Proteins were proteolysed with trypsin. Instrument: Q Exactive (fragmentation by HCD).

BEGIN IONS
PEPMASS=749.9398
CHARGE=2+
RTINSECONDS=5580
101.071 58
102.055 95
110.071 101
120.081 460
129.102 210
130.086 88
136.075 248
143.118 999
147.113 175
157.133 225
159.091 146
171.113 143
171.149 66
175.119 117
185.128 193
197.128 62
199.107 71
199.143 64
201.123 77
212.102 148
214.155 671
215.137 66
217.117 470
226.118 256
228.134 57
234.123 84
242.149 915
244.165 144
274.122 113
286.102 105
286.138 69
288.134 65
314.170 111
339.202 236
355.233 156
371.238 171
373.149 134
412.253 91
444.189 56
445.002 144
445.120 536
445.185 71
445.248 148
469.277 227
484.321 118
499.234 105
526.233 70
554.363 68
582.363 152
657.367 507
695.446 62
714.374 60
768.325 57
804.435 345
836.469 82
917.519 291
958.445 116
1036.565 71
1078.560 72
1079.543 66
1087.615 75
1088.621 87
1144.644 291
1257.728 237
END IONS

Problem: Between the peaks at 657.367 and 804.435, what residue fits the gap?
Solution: The gap comes to 147.068. The residue that fits is phenylalanine (F), residue mass 147.068.

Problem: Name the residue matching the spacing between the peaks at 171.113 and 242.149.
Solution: The gap is 71.036, which matches alanine (A), residue mass 71.037.

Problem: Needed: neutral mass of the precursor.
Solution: It comes to 1497.865 Da, via (m/z − 1.00728) × 2.

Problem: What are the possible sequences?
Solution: (+57.02)-IALGGLLFPASNLR
Certainty: very likely, 90%

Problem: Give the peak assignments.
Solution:
  175.12 y(1)
  657.37 y(6)
  804.44 y(7)
  917.52 y(8)
  1087.62 y(10)
  1144.64 y(11)
  1257.73 y(12)
  171.11 b(1)
  242.15 b(2)
  355.23 b(3)
  412.25 b(4)
  469.28 b(5)
  582.36 b(6)
  695.45 b(7)
  143.12 a(1)
  214.16 a(2)
  554.36 a(6)
  157.13 AL-CO internal
  185.13 AL internal
  228.13 NL internal
  120.08 F immonium
  1088.62 y(10) 13C